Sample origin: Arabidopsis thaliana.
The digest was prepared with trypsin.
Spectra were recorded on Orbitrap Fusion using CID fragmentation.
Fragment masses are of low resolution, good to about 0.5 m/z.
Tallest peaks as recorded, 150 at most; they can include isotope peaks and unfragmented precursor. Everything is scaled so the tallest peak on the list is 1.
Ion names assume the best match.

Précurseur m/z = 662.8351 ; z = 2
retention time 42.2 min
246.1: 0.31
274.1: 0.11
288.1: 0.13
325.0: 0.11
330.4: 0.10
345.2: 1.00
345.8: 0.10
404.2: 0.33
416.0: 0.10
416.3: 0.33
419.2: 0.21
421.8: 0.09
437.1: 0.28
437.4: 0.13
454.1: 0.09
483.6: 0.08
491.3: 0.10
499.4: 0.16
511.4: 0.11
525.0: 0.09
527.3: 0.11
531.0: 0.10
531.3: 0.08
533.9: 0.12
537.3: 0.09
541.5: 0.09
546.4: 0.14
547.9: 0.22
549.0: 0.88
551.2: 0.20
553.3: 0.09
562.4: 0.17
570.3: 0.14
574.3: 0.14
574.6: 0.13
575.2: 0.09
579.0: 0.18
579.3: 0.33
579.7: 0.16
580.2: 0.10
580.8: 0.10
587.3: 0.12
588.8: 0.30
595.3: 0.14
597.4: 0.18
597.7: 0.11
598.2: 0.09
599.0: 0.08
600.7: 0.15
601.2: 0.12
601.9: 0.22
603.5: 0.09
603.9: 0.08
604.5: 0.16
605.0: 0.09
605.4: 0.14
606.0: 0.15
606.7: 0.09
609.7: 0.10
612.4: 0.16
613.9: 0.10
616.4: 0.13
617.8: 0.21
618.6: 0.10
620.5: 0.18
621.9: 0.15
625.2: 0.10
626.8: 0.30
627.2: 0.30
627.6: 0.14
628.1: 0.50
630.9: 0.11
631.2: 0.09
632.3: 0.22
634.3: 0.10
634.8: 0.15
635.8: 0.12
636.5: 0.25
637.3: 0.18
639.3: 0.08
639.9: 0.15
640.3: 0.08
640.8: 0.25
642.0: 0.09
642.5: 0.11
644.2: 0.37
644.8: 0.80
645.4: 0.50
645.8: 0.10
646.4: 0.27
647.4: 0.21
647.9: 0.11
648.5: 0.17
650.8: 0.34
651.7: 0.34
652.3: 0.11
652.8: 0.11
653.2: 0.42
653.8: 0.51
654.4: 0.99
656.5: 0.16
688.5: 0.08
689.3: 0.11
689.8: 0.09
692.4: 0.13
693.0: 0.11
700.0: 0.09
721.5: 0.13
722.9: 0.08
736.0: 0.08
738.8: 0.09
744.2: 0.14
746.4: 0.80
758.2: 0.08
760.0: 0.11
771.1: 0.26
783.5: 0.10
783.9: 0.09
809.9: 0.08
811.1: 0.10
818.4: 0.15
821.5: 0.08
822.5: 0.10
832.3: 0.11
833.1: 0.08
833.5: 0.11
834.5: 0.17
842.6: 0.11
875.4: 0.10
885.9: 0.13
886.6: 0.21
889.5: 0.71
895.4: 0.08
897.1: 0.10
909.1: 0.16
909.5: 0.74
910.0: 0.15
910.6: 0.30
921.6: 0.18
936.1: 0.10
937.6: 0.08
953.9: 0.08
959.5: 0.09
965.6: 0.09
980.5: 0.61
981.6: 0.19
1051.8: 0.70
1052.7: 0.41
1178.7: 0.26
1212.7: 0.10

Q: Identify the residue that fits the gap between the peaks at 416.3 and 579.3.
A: Gap of 163.0 observed, consistent with residue mass 163.1 for tyrosine (Y).

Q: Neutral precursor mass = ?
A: By the relation M = (m/z − 1.00728) × 2, M is 1323.656 Da.

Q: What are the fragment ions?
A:
  404.2 y4
  746.4 y8
  909.5 y9 +Y
  980.5 y10 +A
  274.1 b2 +C(+57.02)L
  345.2 b3 +A
  416.3 b4 +A
  579.3 b5 +Y
  1178.7 b12
  246.1 a2 or y2
  653.8 prec-H2O++
  981.6 y10 isotope

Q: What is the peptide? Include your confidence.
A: C(+57.02)LAAYGDAVSAVK
Estimated probability: 0.99
Not ruled out: none in contention